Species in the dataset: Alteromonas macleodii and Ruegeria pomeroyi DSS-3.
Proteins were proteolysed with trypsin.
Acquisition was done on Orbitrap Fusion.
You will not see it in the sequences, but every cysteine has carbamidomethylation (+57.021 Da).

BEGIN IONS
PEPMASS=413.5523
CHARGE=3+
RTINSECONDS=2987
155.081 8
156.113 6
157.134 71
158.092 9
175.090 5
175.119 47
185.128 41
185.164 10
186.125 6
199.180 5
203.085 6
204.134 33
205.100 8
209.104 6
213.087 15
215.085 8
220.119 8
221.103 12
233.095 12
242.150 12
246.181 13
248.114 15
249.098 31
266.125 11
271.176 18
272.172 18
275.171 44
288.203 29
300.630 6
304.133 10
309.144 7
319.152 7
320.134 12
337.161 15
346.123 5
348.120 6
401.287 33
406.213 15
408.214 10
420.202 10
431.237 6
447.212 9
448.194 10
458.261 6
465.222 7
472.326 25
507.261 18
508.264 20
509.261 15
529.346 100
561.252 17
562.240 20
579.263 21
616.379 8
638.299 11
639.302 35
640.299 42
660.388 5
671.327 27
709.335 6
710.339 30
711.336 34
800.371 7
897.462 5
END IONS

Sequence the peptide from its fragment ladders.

Precursor (3+) at m/z 413.5523: neutral mass 1237.635 Da.

The y series goes from the C-terminus, and its starting value is water plus a proton (19.018):
y1 175.119: +156.101 = R
y2 288.203: +113.084 = L/I
y3 401.287: +113.084 = L/I
y4 472.326: +71.039 = A
y5 529.346: +57.020 = G
y6 660.388: +131.042 = M
From the final y ion to the full peptide (MH+): 578.25 = a stretch of undetermined residues

We read the b series from the N-terminus, starting from a proton (1.007):
b2 266.125: +265.118 = a gap that fits H + Q (order open)
b3 337.161: +71.036 = A
b4 465.222: +128.061 = Q
b5 579.263: +114.041 = N

Putting the steps together: <gap 265.118>AQNMGALLR. This is not a full sequence. Mass does not tell L from I, so L stands for either.

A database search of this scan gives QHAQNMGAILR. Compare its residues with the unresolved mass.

265.118 Da is QH, whose residues add up to 265.117.
Total: 1237.635 Da calculated, 1237.635 Da from the precursor.

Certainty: very high
Peaks accounted for: 529.346: y5 | 175.119: y1 | 401.287: y3 | 249.098: b2-NH3 | 288.203: y2 | 472.326: y4 | 579.263: b5 | 562.240: b5-NH3 | 271.176: y2-NH3 | 561.252: b5-H2O | 248.114: b2-H2O | 337.161: b3 | 242.150: int GAI | 320.134: b3-NH3 | 266.125: b2 | 448.194: b4-NH3 | 158.092: y1-NH3 | 447.212: b4-H2O | 465.222: b4 | 319.152: b3-H2O | 660.388: y6